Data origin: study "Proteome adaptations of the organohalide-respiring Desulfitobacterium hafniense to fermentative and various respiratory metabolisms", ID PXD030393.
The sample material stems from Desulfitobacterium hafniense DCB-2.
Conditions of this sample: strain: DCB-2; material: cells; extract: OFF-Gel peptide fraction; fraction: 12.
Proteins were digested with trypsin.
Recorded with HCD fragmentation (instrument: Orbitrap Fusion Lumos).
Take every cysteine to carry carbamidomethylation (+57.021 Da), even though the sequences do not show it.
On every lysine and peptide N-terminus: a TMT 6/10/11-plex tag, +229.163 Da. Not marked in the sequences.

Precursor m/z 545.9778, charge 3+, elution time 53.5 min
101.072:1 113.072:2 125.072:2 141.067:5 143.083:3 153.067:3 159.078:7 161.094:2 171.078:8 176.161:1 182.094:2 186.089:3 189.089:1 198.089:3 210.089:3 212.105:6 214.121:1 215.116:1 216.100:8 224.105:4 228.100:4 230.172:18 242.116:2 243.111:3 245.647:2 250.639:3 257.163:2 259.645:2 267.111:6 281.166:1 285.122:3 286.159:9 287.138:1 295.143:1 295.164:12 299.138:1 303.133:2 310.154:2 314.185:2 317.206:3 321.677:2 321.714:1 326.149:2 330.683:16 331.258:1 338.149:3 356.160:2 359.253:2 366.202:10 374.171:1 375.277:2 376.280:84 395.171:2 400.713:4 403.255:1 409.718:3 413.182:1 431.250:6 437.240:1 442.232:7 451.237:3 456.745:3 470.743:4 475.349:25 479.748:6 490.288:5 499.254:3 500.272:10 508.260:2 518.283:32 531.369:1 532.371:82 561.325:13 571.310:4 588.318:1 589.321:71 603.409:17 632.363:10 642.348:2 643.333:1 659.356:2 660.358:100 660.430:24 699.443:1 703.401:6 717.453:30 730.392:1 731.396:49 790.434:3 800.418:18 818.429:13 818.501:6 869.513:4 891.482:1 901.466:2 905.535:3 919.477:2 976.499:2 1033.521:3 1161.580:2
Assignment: SNSAAASTGGAGVK
ID confidence: 0.99
PTMs: only the fixed ones | Elemental formula: C62[13C]8H120N18[15N]2O24 | Monoisotopic mass: 1634.8993 Da | Error: +7.5 ppm | Share of listed intensity explained: 81% | Cleavages seen: 13 of 13 | Organism: Desulfitobacterium hafniense | Neutral mass: 1634.912 Da | Residues whose order the peaks leave open: none
Fragment annotation:
- internal SA-H2O, 141.07
- internal AA, 143.08
- internal SA, 159.08
- internal ST-CO, 161.09
- internal ST-H2O, 171.08
- internal GGA, 186.09
- internal ST, 189.09
- internal TGG-H2O, 198.09
- internal AAA, 214.12
- internal TGG, 216.10
- tag ion, 230.17
- internal GGAG, 243.11
- internal TGGA, 287.14
- internal STGG, 303.13
- b1, 317.21
- y1-NH3, 359.25
- y1, 376.28
- a2, 403.26
- b2, 431.25
- y2, 475.35
- a3, 490.29
- b3-H2O, 500.27
- b3, 518.28
- y3, 532.37
- a4, 561.33
- b4-H2O, 571.31
- b4, 589.32
- y4, 603.41
- a5, 632.36
- b5-H2O, 642.35
- b5-NH3, 643.33
- b5, 660.36
- y5, 660.43
- a6, 703.40
- y6, 717.45
- b6, 731.40
- a7, 790.43
- b7-H2O, 800.42
- b7, 818.43
- y7, 818.50
- a8, 891.48
- b8-H2O, 901.47
- y8, 905.54
- b8, 919.48
- b9, 976.50
- b10, 1033.52
- b12, 1161.58